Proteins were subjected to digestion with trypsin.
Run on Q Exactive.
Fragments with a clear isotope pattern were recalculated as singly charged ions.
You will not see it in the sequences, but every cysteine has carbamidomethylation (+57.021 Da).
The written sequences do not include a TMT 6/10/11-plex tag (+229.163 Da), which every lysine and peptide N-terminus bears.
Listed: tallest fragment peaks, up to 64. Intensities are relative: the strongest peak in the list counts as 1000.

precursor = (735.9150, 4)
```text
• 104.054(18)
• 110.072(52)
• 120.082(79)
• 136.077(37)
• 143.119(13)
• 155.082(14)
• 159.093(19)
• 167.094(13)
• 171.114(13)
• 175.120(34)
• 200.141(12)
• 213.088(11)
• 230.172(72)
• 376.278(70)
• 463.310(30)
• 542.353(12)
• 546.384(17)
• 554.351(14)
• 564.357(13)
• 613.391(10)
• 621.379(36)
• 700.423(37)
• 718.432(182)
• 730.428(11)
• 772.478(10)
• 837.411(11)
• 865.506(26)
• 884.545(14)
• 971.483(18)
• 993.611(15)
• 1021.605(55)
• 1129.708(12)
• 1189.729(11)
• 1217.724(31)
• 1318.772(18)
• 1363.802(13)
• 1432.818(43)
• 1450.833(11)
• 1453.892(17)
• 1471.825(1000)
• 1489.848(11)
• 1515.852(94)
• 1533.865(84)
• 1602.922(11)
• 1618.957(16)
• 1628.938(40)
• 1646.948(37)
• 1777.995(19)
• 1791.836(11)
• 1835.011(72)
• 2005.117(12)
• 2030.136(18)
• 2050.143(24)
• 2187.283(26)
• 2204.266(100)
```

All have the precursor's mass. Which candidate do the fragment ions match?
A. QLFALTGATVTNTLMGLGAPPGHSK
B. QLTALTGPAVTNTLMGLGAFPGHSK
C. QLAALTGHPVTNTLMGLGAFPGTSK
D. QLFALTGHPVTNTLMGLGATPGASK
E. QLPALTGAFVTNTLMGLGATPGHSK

Chosen: C (QLAALTGHPVTNTLMGLGAFPGTSK). Match counts for b and y ions: 2 for A, 2 for B, 18 for C, 3 for D and 2 for E.

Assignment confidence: firm
Labelled peaks:
104.054 imm. M
110.072 imm. H
120.082 imm. F
143.119 GL-CO internal
155.082 PG internal
171.114 GL internal
230.172 whole tag
376.278 y1
463.310 y2
542.353 b3
564.357 y3
613.391 b4
621.379 y4
700.423 y5-H2O
718.432 y5
865.506 y6
884.545 b7
993.611 a8
1021.605 b8
1189.729 a10
1217.724 b10
1318.772 b11
1432.818 b12
1515.852 b13-H2O
1533.865 b13
1618.957 a14
1628.938 b14-H2O
1646.948 b14
1777.995 b15
1835.011 b16
2005.117 b18